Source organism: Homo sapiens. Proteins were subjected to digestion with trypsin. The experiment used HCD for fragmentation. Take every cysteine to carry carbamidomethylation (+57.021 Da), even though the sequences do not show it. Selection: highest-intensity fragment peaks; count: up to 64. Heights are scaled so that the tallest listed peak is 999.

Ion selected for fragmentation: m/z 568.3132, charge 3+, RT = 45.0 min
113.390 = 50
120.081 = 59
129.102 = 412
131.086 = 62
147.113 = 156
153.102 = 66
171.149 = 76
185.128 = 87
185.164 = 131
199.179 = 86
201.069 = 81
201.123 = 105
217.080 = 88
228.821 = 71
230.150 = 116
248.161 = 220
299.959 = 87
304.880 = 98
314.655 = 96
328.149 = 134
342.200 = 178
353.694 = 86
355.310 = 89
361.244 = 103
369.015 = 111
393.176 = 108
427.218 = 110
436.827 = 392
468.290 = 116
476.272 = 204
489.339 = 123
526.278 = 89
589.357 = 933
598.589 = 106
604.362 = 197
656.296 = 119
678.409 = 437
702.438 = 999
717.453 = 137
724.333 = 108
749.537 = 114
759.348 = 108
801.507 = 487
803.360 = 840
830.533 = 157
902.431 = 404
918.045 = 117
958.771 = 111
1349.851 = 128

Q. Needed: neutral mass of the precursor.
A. Result 1701.918 Da; calc: (m/z − 1.00728) × 3.

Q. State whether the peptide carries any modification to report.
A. None to report.

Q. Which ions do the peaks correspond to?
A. {"702.438": "y6", "589.357": "y5", "803.360": "b7", "801.507": "y7", "129.102": "y1-18", "902.431": "b8", "248.161": "y2", "476.272": "y4", "342.200": "int(ILD)", "147.113": "y1", "328.149": "int(EPT)", "230.150": "y2-18", "427.218": "int(PTEV)", "393.176": "b7-18^2", "361.244": "y3", "217.080": "int(SE)"}

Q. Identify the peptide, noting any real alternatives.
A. {"KMSEPTEVVILDITK": 0.99}

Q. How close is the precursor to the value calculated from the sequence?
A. The theoretical m/z is 568.3147, which gives an error of -2.6 ppm.